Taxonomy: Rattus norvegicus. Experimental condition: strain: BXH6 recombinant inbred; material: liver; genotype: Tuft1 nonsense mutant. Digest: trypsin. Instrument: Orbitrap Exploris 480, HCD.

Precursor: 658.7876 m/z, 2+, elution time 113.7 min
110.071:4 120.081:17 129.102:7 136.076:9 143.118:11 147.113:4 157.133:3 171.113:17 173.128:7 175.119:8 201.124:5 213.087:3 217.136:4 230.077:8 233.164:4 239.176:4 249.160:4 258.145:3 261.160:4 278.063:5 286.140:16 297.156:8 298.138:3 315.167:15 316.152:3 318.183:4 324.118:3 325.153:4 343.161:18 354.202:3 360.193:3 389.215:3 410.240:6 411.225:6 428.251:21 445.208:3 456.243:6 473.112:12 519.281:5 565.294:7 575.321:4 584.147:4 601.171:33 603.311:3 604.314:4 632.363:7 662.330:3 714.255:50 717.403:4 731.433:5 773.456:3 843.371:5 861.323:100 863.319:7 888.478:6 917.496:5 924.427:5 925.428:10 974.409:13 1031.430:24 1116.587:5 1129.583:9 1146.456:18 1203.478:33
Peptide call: LGDGLFLQC(mmts)C(mmts)R (very high, 99%)
Modifications: methylthio (MMTS) blocking on C9 and methylthio (MMTS) blocking on C10
Intensity explained: 72%
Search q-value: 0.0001
Protein: Isocitrate dehydrogenase [NAD] subunit gamma 1, mitochondrial (Idh3g, P41565)
Residues the ladder does not order: none
Annotation: 861.323 = y6, 714.255 = y5, 1203.478 = y10, 601.171 = y4, 1031.430 = y8, 428.251 = a5, 1146.456 = y9, 343.161 = b4, 120.081 = immonium F, 171.113 = b2, 286.140 = b3, 315.167 = a4, 974.409 = y7, 473.112 = y3, 143.118 = a2, 175.119 = y1, 230.077 = internal-GDG, 456.243 = b5, 278.063 = internal-QC(mmts), 325.153 = b4-H2O, 575.321 = a6, 261.160 = internal-LF, 233.164 = internal-LF-CO, 584.147 = y4-NH3, 318.183 = internal-GLF, 324.118 = y2, 389.215 = internal-FLQ, 603.311 = b6, 258.145 = a3